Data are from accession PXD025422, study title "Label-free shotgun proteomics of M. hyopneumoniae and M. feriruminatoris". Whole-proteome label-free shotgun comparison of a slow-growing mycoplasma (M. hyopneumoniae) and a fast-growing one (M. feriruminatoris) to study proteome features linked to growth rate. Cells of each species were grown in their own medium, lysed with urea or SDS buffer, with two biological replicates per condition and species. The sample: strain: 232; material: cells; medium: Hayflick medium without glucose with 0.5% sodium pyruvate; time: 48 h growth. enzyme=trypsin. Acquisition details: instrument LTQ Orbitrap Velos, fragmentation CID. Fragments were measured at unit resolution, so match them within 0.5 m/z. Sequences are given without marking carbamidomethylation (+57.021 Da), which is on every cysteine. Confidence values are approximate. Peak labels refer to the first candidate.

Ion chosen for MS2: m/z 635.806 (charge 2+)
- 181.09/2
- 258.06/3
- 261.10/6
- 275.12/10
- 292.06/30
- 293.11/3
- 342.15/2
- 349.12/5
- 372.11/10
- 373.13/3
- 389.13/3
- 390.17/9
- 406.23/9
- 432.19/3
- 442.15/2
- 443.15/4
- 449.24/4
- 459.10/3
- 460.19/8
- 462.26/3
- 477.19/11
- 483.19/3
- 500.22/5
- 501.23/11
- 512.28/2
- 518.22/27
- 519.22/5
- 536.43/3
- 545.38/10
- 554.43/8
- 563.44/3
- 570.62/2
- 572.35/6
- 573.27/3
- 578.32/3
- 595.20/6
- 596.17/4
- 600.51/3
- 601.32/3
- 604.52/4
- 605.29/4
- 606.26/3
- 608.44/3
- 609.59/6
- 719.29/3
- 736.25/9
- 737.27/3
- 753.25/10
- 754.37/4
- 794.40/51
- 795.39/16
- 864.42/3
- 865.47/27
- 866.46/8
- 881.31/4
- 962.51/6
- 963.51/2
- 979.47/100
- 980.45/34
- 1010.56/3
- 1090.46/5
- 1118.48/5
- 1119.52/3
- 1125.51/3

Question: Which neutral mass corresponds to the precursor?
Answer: M = (m/z − 1.00728) × 2 = 1269.597 Da.

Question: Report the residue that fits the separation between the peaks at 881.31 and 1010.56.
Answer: A residue mass of 129.04, that of glutamate (E), matches the observed gap of 129.25.

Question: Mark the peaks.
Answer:
979.47 → y8
794.40 → y6
980.45 → y8 13C
292.06 → b2
865.47 → y7
518.22 → y4
795.39 → y6 13C
477.19 → b4
501.23 → y4-NH3
275.12 → b2-NH3
545.38 → y9-H2O²⁺
372.11 → y3-H2O
753.25 → b6
406.23 → b3
736.25 → b6-NH3
390.17 → y3
554.43 → y9²⁺
866.46 → y7 13C
460.19 → b4-NH3
962.51 → y8-NH3
261.10 → y2
500.22 → y4-H2O
519.22 → y4 13C
1090.46 → y9-NH3
449.24 → a4
881.31 → b7
754.37 → b6 13C
389.13 → b3-NH3
737.27 → b6-NH3 13C
864.42 → b7-NH3
1010.56 → b8
459.10 → b4-H2O
963.51 → y8-NH3 13C

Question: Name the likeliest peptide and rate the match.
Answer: YQNAYIQENK (confident, 99%)

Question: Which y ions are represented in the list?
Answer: y2, y3, y4, y6, y7, y8 and y9.

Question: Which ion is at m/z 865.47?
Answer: The ion y7 gives the peak at m/z 865.47; it corresponds to the last 7 residues (AYIQENK), charge 1+.